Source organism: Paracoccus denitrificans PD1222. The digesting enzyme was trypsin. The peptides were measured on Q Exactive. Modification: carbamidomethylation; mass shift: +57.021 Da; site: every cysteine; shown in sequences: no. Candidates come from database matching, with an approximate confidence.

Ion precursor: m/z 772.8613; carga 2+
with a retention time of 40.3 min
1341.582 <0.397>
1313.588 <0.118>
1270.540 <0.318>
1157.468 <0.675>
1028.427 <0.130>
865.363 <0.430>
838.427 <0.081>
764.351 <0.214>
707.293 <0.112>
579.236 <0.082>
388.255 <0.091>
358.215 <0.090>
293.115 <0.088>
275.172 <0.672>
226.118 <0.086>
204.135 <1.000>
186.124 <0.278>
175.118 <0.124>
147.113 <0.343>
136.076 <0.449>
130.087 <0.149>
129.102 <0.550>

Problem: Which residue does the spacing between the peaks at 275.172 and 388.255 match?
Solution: That is a gap of 113.083, so it matches leucine or isoleucine (L/I) (residue mass 113.084).

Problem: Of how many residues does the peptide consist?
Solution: Its length is 13 residues.

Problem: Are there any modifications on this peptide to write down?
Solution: No modifications to list.

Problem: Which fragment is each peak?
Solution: 147.113 is y1 +K, 204.135 is y2 +G, 275.172 is y3 +A, 388.255 is y4 +L, 838.427 is y8, 707.293 is b5, 865.363 is b7 +SA, 1028.427 is b8 +Y, 1157.468 is b9 +E, 579.236 is b9(2+), 1270.540 is b10 +L, 1341.582 is b11 +A, 129.102 is y1-H2O, 130.087 is y1-NH3, 186.124 is y2-H2O, 1313.588 is a11, 764.351 is p-NH3(2+), 293.115 is internal-YE, 136.076 is Y immonium

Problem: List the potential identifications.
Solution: RCQFDSAYELAGK (confidence 99%)

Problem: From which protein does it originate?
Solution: Capsule polysaccharide biosynthesis (Pden_3555, A1B7Y1), residues 440 to 452.

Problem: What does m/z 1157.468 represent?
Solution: The peak at m/z 1157.468 belongs to b9, i.e. the first 9 residues (RCQFDSAYE), charge 1+.